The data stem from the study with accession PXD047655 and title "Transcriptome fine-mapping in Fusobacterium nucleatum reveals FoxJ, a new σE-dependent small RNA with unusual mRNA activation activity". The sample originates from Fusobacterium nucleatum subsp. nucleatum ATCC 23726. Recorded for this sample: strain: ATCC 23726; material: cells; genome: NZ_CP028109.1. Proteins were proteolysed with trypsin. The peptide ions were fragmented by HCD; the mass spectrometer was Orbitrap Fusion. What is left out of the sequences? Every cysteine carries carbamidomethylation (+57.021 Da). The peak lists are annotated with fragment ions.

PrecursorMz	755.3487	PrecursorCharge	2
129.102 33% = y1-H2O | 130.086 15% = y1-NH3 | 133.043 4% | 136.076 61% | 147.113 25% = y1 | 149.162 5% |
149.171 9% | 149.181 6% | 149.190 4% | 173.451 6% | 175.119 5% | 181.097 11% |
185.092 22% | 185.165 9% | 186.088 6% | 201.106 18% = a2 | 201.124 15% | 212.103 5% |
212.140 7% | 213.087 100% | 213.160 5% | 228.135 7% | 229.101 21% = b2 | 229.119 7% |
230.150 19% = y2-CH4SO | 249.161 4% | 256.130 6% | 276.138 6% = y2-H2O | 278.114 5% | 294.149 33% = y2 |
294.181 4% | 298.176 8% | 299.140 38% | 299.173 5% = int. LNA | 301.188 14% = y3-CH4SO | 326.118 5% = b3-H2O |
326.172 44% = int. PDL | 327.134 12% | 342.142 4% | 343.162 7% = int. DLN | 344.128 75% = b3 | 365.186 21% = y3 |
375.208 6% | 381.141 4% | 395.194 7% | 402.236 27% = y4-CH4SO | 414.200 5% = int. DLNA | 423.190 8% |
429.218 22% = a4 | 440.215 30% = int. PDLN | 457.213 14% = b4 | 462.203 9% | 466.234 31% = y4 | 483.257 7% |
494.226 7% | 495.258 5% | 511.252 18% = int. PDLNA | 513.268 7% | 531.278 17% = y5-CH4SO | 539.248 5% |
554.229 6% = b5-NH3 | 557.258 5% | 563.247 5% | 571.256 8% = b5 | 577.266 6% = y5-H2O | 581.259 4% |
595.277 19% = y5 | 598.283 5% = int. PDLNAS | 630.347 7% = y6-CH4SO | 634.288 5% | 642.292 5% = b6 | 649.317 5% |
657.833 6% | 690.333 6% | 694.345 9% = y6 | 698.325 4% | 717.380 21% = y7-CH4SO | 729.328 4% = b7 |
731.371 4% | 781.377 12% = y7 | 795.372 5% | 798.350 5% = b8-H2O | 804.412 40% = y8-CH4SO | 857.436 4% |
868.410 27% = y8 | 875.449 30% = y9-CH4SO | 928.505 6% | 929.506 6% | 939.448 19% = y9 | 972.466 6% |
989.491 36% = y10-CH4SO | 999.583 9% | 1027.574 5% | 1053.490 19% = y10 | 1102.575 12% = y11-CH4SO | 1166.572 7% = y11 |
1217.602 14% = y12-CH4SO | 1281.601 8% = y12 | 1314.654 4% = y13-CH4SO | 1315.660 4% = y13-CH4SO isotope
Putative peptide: MPDLNASSVETAM(ox)K
Probability correct: 0.99
Modified residues: oxidation on M13
Formula: C61H104N16O24S2
Precursor error: -1.5 ppm
Taxon: Fusobacterium nucleatum